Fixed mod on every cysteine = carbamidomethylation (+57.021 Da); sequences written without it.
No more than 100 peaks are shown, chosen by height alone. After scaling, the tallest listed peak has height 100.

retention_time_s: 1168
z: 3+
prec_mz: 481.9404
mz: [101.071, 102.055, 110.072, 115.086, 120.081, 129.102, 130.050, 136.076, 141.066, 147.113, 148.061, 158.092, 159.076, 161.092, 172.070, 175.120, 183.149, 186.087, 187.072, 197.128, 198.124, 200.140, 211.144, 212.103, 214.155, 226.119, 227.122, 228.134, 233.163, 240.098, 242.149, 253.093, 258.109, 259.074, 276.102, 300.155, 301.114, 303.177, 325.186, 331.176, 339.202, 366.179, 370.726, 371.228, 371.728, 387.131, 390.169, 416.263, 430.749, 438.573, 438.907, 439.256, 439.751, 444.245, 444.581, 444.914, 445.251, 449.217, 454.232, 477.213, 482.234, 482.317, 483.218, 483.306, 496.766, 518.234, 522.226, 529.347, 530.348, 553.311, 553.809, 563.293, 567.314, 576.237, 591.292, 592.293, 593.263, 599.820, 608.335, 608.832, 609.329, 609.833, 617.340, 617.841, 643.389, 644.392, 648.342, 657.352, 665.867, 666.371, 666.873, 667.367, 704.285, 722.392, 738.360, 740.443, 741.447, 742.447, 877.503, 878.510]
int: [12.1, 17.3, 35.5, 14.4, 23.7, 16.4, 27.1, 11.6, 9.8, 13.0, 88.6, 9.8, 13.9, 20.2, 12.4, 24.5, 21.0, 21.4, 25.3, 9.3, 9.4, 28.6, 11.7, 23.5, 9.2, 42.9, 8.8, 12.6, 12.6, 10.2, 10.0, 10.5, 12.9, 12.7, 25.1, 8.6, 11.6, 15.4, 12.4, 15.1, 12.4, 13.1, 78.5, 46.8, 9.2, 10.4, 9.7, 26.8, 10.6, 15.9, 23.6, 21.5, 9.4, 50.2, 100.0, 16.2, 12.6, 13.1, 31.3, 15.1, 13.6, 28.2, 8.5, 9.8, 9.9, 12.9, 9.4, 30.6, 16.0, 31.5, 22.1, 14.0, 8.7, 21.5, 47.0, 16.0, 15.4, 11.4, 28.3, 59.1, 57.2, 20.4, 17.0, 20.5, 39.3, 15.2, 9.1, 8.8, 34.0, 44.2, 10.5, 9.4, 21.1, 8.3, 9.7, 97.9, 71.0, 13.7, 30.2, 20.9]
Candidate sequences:
  LPQLDHPNLIQR - 99%
Modifications: none
Elemental formula: C64H106N20O18
Error: -0.0 ppm
Backbone bonds with an ion: 11 of 11
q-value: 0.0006
Source protein: Ciliary microtubule inner protein 2A (CIMIP2A, Q6J272)
Peaks accounted for:
101.071: Imm-Q
110.072: Imm-H
158.092: y1-NH3
175.120: y1
183.149: a2
211.144: b2
303.177: y2
325.186: PNL internal
339.202: b3
366.179: LDH internal
370.726: y6++
371.228: y6++ isotope
371.728: y6++ 2nd isotope
416.263: y3
439.256: y7++
444.245: y11+++
454.232: PQLD internal
496.766: y8++
529.347: y4
530.348: y4 isotope
553.311: y9++
553.809: y9++ isotope
567.314: b5
591.292: PQLDH internal
592.293: PQLDH internal isotope
608.335: y10-H2O++
608.832: y10-NH3++
609.329: y10-NH3++ isotope
609.833: y10-NH3++ 2nd isotope
617.340: y10++
617.841: y10++ isotope
643.389: y5
644.392: y5 isotope
657.352: y11-NH3++
665.867: y11++
666.371: y11++ isotope
666.873: y11++ 2nd isotope
740.443: y6
741.447: y6 isotope
742.447: y6 2nd isotope
877.503: y7
878.510: y7 isotope

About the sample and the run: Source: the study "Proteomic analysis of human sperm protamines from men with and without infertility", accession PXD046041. The sample material stems from Homo sapiens. Proteolysis: trypsin. Source instrument: Orbitrap Fusion Lumos.